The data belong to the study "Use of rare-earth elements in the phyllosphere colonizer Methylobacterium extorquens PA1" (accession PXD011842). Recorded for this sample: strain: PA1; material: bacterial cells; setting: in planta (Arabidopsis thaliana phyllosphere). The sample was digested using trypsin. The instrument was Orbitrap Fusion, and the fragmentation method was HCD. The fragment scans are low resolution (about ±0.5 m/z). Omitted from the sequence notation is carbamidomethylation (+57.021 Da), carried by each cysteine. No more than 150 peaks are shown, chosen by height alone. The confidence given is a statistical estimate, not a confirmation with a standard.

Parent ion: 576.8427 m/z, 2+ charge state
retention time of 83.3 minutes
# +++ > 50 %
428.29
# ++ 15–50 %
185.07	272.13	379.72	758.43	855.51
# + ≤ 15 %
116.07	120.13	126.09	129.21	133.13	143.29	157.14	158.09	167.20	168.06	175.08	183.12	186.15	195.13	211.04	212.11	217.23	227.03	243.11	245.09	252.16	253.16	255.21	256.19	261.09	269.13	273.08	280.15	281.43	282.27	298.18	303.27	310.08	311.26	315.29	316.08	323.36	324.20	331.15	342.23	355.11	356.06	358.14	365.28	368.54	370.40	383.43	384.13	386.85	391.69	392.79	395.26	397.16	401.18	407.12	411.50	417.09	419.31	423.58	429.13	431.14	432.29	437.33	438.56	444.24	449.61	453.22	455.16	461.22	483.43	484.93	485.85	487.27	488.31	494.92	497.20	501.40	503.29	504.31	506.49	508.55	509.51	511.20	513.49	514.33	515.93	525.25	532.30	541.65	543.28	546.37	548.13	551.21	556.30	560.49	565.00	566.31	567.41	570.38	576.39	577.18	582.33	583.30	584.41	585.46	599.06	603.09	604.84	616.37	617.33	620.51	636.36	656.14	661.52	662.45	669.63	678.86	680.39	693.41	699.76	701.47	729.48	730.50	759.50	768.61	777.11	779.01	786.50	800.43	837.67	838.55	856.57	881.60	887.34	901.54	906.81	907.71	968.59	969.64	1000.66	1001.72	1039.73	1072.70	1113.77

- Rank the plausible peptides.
  LALPPFLEPR (very strong, 99%)

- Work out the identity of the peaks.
  272.13 y2, 514.33 y4, 661.52 y5, 758.43 y6, 379.72 y6^2, 855.51 y7, 428.29 y7^2, 968.59 y8, 185.07 b2, 120.13 imm. F, 662.45 y5 M+1, 759.50 y6 M+1, 856.57 y7 M+1, 969.64 y8 M+1

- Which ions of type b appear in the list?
  b2.

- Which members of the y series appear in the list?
  y2, y4, y5, y6, y7 and y8.

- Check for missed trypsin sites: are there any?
  Missed sites: 0.